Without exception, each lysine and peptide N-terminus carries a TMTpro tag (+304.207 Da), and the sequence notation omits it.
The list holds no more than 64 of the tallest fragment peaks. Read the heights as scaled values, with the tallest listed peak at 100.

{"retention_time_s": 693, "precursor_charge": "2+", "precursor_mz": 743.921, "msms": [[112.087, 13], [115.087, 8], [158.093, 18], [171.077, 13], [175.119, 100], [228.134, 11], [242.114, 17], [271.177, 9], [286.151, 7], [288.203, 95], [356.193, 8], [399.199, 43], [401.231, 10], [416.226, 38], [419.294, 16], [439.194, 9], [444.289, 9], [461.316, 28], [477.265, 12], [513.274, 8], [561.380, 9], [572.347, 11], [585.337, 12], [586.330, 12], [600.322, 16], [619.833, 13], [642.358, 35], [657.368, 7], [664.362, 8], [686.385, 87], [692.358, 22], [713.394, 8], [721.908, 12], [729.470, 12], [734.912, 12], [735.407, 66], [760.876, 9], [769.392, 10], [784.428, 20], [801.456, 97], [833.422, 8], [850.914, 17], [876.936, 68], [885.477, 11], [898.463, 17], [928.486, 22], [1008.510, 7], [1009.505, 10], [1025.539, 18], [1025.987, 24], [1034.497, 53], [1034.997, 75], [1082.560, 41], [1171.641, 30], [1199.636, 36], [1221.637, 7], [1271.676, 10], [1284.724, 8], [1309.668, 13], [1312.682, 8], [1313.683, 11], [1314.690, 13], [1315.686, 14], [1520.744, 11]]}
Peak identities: 175.119 -> y1+; 288.203 -> y2+; 585.337 -> y5+; 686.385 -> y6+; 898.463 -> y8+; 461.316 -> b1+; 801.456 -> b4+; 1199.636 -> b8+; 600.322 -> b8++; 158.093 -> y1-NH3+; 271.177 -> y2-NH3+; 1008.510 -> y9-H2O+; 1009.505 -> y9-NH3+; 572.347 -> b2-NH3+; 784.428 -> b4-NH3+; 885.477 -> b5-NH3+; 561.380 -> a2+; 1171.641 -> a8+; 734.912 -> precursor-H2O++; 735.407 -> precursor-NH3++; 112.087 -> imm(R-NH3)
Hits:
#1 RQPDTPAELR (99%)
Modified residues: only the fixed ones; Chemical formula: C57[13C]7H108N18[15N]2O20; Matched intensity: 47%; Protein match: Maleylacetoacetate isomerase (Gstz1, Q9WVL0); Organism: Mus musculus; Neutral mass: 1485.827 Da

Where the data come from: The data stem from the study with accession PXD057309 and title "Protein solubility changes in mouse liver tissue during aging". Derived from Mus musculus. Liver fractions run on short gels, in-gel trypsin digestion, TMT 18-plex labelling, pooled, basic pH reverse-phase offline fractionation, nano C18 acidic LC-MS/MS (90 min) in data-dependent HCD mode. Recorded for this sample: run type: fraction series; material: liver; fraction: 15. For digestion, trypsin was used. The instrument in this experiment was Orbitrap Exploris 480; ions were fragmented by HCD.